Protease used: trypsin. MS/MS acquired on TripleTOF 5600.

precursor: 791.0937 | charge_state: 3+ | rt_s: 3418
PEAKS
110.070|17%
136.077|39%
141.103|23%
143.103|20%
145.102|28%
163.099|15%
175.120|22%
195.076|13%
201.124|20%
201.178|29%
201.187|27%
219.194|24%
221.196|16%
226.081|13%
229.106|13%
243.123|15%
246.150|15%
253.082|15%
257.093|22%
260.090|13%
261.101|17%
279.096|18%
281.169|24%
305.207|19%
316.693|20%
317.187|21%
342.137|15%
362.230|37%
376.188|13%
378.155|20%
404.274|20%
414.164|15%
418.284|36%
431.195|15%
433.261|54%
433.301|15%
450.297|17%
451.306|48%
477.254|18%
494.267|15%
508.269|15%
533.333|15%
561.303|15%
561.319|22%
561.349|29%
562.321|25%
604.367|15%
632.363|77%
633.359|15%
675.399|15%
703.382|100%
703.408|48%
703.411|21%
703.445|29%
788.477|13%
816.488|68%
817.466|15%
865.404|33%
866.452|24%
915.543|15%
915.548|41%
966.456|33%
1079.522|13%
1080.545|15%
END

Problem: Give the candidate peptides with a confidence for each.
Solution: [iTRAQ8plex]-GAQAAIVVYDITNQETFAR
Estimated confidence: 99%

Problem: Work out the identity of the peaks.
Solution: {"immonium Y": 136.077, "y1": 175.120, "y2": 246.150, "whole tag": 305.207, "b1": 362.230, "y6++": 376.188, "b2": 433.261, "y4": 494.267, "a3": 533.333, "b3": 561.319, "a4": 604.367, "b4": 632.363, "a5": 675.399, "b5": 703.408, "b6": 816.488, "y7": 865.404, "b7": 915.548, "y8": 966.456, "y9": 1079.522}